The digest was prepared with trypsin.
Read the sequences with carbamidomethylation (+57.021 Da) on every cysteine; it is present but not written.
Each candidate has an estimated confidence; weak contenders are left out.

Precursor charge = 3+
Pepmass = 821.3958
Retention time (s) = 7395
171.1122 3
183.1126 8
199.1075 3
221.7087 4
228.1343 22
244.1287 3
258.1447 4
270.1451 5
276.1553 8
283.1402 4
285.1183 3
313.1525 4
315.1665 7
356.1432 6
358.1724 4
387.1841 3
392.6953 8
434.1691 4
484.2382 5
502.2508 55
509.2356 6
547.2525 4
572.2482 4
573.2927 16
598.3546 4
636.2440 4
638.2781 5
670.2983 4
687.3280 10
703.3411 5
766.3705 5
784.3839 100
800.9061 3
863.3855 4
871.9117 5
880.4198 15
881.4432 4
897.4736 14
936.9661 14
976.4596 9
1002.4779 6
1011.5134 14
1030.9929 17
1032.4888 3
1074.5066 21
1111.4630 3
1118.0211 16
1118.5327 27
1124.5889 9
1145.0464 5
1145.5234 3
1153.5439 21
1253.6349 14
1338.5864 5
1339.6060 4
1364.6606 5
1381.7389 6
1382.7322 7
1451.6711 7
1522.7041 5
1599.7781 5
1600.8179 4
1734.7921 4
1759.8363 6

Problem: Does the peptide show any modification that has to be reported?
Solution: None.

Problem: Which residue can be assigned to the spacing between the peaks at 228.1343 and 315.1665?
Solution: Peak-to-peak difference 87.0322; matches serine (S), residue mass 87.0320.

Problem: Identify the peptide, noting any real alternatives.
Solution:
  GVASSGMICSMKELNLPNAPEEK | secure

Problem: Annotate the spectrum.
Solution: 276.16 (y2), 502.25 (y4), 573.29 (y5), 687.33 (y6), 784.38 (y7), 392.70 (y7^2), 897.47 (y8), 1011.51 (y9), 1124.59 (y10), 1253.63 (y11), 1381.74 (y12), 1759.84 (y15), 880.42 (y15^2), 936.97 (y16^2), 1002.48 (y17^2), 1030.99 (y18^2), 1074.51 (y19^2), 1118.02 (y20^2), 1153.54 (y21^2), 228.13 (b3), 315.17 (b4), 703.34 (b8), 863.39 (b9), 1338.59 (b13), 1451.67 (b14), 258.14 (y2-H2O), 387.18 (y3-H2O), 484.24 (y4-H2O), 670.30 (y6-NH3), 766.37 (y7-H2O), 871.91 (y15-NH3^2), 1145.05 (y21-NH3^2), 572.25 (b7-H2O), 171.11 (internal-VA), 283.14 (internal-PNA), 356.14 (internal-PEE), 509.24 (internal-PNAPE), 638.28 (internal-PNAPEE), 1118.53 (y20^2 iso1), 1382.73 (y12 iso1)

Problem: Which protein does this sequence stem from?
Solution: tRNA-binding domain-containing protein (pheT_3, A0A0Z0XGB4), residues 173 to 195 (other genes whose proteins hold it: 3).

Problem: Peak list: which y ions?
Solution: y2, y4, y5, y6, y7, y8, y9, y10, y11, y12, y15, y16, y17, y18, y19, y20 and y21.